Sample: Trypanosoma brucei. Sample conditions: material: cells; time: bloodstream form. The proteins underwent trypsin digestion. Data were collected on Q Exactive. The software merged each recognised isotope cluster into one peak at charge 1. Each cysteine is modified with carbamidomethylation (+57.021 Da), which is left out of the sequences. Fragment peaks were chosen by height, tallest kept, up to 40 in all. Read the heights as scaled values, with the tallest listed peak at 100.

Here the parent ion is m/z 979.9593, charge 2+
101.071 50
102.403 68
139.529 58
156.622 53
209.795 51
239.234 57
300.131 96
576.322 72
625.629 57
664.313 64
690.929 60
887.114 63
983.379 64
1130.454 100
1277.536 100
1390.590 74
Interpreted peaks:
y8	983.379
y9 +F	1130.454
y10 +F	1277.536
y11 +L	1390.590
internal NNA	300.131
immonium Q	101.071
Matches:
1. VVNNAALFFDDMSQTMR | 90%
Elemental formula: C84H131N23O27S2; Monoisotopic mass: 1957.9026 Da; Intensity explained: 45%; Source protein: Uncharacterized protein (Tb11.01.4650, Q382M8); Precursor neutral mass: 1957.904 Da; Order not fixed by the main ion series: V1-A6, D10-R17